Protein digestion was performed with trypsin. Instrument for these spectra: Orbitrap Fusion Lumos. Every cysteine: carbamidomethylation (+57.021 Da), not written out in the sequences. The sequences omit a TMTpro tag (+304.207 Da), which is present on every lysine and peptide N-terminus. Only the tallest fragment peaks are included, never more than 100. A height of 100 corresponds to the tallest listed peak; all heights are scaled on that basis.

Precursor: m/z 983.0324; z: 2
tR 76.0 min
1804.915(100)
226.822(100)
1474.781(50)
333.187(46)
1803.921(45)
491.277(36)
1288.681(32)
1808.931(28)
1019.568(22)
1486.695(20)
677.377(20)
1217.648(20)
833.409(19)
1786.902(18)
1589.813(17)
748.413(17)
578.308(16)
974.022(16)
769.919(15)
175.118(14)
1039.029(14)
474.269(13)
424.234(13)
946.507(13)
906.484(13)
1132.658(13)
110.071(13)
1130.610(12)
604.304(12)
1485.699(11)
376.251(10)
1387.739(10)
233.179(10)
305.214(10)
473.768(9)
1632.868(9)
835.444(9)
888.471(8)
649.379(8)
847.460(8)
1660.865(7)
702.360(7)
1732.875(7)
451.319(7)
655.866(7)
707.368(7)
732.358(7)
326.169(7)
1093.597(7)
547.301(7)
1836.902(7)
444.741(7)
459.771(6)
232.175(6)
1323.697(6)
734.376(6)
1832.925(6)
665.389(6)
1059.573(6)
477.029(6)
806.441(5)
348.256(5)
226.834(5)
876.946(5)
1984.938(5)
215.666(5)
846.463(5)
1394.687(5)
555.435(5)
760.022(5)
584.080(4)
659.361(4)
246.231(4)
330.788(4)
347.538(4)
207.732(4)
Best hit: ADSVASALITQGVDASR
Match probability: 99%
Mods: only the fixed ones
Elemental formula: C76[13C]7H142N22[15N]2O30
Calculated monoisotopic mass: 1964.0499 Da
Precursor mass error: +0.2 ppm
Matched intensity: 43%
Stretches of unproven order: G12-D14, A15-S16
Fragment matches:
mz,ion
175.118,y1 +R
333.187,y3 +AS
604.304,y6 +GVD
732.358,y7 +Q
833.409,y8 +T
1059.573,y10 +LI
1130.610,y11 +A
1217.648,y12 +S
1288.681,y13 +A
1387.739,y14 +V
1474.781,y15 +S
1589.813,y16 +D
376.251,b1 +A
491.277,b2 +D
578.308,b3 +S
677.377,b4 +V
748.413,b5 +A
835.444,b6 +S
906.484,b7 +A
1019.568,b8 +L
1132.658,b9 +I
1632.868,b14
659.361,b4-H2O
888.471,b7-H2O
348.256,a1
649.379,a4
974.022,parent-H2O++
305.214,whole tag
Probably mixed in: HYEIVFMVHPDQSEQVPGMIER/3 at m/z 982.49, with y6 702.360, b3 734.376, b4 847.460, b6 1093.597, b8 1323.697, y13 1485.699